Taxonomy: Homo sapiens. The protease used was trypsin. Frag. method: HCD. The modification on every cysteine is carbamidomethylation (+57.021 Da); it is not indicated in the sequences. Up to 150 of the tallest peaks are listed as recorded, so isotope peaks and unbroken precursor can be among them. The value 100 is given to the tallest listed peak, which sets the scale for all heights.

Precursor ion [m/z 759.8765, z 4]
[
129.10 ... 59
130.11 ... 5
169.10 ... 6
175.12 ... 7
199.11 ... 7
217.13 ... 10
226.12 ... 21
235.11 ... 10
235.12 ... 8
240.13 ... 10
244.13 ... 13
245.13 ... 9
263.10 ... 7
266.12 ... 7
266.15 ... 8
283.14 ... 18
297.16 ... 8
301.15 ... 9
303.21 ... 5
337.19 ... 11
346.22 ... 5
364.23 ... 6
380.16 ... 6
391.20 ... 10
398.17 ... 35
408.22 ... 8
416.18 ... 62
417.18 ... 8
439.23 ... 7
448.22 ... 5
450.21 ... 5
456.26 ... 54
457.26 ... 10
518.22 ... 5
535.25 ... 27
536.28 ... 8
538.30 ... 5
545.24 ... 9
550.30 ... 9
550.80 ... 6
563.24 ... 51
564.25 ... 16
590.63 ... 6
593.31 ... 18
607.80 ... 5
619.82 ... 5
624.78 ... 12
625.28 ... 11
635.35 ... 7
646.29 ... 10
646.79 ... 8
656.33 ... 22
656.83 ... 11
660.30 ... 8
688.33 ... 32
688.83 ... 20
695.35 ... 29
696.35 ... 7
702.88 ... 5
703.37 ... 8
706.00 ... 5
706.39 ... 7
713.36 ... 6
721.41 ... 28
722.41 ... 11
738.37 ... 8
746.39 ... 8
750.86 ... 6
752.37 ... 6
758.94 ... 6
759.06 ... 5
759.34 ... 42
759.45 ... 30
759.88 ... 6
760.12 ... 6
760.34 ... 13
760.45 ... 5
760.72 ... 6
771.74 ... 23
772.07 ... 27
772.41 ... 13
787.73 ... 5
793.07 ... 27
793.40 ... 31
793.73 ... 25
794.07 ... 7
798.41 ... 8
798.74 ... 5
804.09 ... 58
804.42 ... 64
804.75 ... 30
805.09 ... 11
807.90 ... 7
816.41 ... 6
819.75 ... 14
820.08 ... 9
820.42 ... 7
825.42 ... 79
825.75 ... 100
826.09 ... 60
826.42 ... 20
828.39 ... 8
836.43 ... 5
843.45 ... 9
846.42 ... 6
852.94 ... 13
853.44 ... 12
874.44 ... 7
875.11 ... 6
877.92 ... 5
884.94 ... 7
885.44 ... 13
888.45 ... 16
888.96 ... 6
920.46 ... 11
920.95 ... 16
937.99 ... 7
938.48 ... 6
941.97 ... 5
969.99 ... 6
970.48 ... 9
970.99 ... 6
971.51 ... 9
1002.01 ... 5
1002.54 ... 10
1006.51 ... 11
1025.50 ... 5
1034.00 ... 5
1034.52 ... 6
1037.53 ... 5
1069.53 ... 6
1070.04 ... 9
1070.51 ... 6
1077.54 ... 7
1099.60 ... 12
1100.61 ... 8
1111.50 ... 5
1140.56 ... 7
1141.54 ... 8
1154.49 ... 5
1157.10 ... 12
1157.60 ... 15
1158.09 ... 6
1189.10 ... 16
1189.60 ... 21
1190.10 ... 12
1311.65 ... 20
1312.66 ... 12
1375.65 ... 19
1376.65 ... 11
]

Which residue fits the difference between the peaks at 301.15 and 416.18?
A gap of 115.03 fits aspartate (D), residue mass 115.03.

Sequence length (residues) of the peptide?
Its length is 28 residues.

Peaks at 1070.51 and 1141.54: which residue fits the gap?
Gap: 71.03 | Match: alanine (A) | Residue mass: 71.04

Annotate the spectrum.
y1 175.12 | y4 456.26 | y5 593.31 | y5++ 297.16 | y6 721.41 | y7 836.43 | y9 1070.51 | y10 1141.54 | y12 1375.65 | y12++ 688.33 | y13++ 752.37 | y14++ 816.41 | y15++ 884.94 | y16++ 920.46 | y17++ 969.99 | y18++ 1034.00 | y19++ 1069.53 | y19+++ 713.36 | y21++ 1140.56 | y22++ 1189.10 | y22+++ 793.07 | y23+++ 825.42 | y24+++ 874.44 | b3 301.15 | b4 416.18 | b5 563.24 | b6 660.30 | b8 828.39 | b9++ 450.21 | b19+++ 656.33 | y4-NH3 439.23 | y9-CH4SO 1006.51 | y10-CH4SO 1077.54 | y12-CH4SO 1311.65 | y14-NH3++ 807.90 | y15-CH4SO++ 852.94 | y16-CH4SO++ 888.45 | y17-CH4SO++ 937.99 | y18-NH3++ 1025.50 | y19-CH4SO++ 1037.53 | y22-CH4SO++ 1157.10 | b3-H2O 283.14 | b4-H2O 398.17 | b5-H2O 545.24 | a5 535.25 | precursor++++ 759.88 | internal PA 169.10 | internal FP-CO 217.13 | internal DF-CO 235.11 | internal PH 235.12 | internal PAA 240.13 | internal DK 244.13 | internal FP 245.13 | internal DF 263.10 | internal HQ 266.12 | internal PPA 266.15 | internal PPAA 337.19 | internal KDF 391.20 | internal PPAAA 408.22 | internal PPAAAQ 536.28 | internal PAAAQV 538.30 | b4 M+1 417.18 | y4 M+1 457.26 | b5 M+1 564.25 | y12++ M+1 688.83 | y6 M+1 722.41 | precursor++++ M+1 760.12 | y22+++ M+1 793.40 | y22+++ M+2 793.73 | y22+++ M+3 794.07 | y23+++ M+1 825.75 | y23+++ M+2 826.09 | y23+++ M+3 826.42 | y15-CH4SO++ M+1 853.44 | y15++ M+1 885.44 | y16-CH4SO++ M+1 888.96 | y16++ M+1 920.95 | y17-CH4SO++ M+1 938.48 | y17++ M+1 970.48 | y19++ M+1 1070.04 | y22-CH4SO++ M+1 1157.60 | y22-CH4SO++ M+2 1158.09 | y22++ M+1 1189.60 | y22++ M+2 1190.10 | y12-CH4SO M+1 1312.66 | y12 M+1 1376.65

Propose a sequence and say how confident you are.
- GDKDFPPAAAQVAHQKPHASM[Oxidation]DKHPSPR	99%

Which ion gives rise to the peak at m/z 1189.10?
m/z 1189.10, ion y22++, the last 22 residues (PAAAQVAHQKPHASMDKHPSPR), charge 2+.

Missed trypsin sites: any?
The enzyme failed to cut after K3 and K23, giving a count of 2.

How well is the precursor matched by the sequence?
Error -0.5 ppm vs. calculated m/z 759.8769.

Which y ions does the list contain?
y1, y4, y5, y6, y7, y9, y10, y12, y13, y14, y15, y16, y17, y18, y19, y21, y22, y23 and y24.